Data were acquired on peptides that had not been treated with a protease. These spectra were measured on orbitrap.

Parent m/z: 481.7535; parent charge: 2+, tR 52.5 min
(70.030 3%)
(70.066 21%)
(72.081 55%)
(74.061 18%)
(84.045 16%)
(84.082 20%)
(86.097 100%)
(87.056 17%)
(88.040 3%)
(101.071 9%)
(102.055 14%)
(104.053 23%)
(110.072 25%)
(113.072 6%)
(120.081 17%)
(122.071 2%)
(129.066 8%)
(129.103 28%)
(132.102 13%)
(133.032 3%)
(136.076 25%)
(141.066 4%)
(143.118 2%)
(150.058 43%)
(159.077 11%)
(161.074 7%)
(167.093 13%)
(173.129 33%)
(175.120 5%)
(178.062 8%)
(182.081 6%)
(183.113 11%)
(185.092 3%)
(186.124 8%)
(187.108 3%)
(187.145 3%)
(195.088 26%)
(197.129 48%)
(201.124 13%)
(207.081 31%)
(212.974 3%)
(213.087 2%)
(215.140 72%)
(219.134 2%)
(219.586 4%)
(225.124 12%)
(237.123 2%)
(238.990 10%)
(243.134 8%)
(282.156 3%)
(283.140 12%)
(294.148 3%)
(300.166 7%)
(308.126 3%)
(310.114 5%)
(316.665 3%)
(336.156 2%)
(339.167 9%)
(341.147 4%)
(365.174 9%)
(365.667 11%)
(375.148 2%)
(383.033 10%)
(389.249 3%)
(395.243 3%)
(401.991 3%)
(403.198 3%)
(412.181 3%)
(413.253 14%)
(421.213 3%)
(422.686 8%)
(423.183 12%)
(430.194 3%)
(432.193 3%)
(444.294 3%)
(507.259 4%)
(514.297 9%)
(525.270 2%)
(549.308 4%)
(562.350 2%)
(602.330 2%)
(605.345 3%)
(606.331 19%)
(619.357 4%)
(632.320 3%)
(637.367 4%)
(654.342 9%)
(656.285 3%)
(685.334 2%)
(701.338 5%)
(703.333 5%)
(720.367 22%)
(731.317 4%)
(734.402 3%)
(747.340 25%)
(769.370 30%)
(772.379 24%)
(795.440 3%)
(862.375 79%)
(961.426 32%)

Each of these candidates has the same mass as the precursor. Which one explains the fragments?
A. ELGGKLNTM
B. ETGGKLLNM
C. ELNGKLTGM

Which one? C, ELNGKLTGM. In terms of matched b and y ions, the counts are 4 for A, 2 for B and 8 for C.

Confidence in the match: 0.99
Assigned peaks: 86.097 = immonium L/I, 215.140 = a2, 150.058 = y1, 207.081 = y2, 104.053 = immonium M, 720.367 = y7, 84.082 = immonium K-NH3, 606.331 = y6, 74.061 = immonium T, 87.056 = immonium N, 84.045 = immonium E-H2O, 413.253 = internal LNGK, 102.055 = a1, 225.124 = b2-H2O, 339.167 = b3-H2O, 243.134 = b2, 300.166 = internal NGK, 637.367 = b6-H2O, 549.308 = y5, 308.126 = y3, 421.213 = y4, 795.440 = b8-H2O, 403.198 = y4-H2O, 525.270 = b5-NH3